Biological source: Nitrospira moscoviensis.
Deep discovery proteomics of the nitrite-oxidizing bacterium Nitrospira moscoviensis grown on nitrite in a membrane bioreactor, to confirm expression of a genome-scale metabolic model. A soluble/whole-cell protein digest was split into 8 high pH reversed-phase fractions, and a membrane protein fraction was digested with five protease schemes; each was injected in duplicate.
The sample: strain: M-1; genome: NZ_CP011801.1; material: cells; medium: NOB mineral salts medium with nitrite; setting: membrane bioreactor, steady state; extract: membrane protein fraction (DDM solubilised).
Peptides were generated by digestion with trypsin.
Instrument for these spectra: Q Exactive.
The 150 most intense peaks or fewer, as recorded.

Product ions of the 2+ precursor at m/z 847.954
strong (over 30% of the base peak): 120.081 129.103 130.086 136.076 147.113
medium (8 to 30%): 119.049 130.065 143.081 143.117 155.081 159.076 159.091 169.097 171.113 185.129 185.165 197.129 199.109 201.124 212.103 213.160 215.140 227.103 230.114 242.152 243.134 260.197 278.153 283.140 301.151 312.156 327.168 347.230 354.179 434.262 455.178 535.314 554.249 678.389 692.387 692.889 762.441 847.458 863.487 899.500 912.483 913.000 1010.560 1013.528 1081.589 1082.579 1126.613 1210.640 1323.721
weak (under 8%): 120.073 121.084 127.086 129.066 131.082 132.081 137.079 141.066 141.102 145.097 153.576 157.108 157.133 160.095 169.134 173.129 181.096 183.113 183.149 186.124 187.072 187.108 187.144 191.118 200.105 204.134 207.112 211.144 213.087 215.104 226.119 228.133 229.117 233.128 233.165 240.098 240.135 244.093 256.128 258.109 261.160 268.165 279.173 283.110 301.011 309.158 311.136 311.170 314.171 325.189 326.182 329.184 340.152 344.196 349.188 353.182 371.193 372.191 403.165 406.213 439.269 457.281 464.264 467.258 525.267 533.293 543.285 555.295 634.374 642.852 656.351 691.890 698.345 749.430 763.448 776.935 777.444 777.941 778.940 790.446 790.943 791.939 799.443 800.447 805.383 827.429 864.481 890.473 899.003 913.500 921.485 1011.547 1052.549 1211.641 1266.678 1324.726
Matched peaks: immonium F at 120.081, immonium F M+1 at 121.084, y1-H2O at 129.103, y1-NH3 at 130.086, b2 at 143.081, y1 at 147.113, b3 at 200.105, AGT-H2O internal at 212.103, GAV internal at 228.133, AGT internal at 230.114, y2 at 260.197, b4-H2O at 283.140, b4 at 301.151, ALE internal at 314.171, TGAV internal at 329.184, a5 at 344.196, y3 at 347.230, b5-H2O at 354.179, b5 at 372.191, y4 at 434.262, b6-H2O at 467.258, y5 at 535.314, y6 at 634.374, y8 at 762.441, y8 M+1 at 763.448, y9 at 863.487, y10 at 1010.560, y11 at 1081.589, y12 at 1210.640, y12 M+1 at 1211.641, y13 at 1323.721, y13 M+1 at 1324.726
Proposed peptide: AAGTALEAFTGAVTSSLK
Posterior probability: 99%
Theoretical neutral mass: 1693.8887 Da; Share of listed intensity explained: 35%; Neutral mass: 1693.893 Da; Termini: one end was not made by the enzyme; Residues the ladder does not order: G11-A12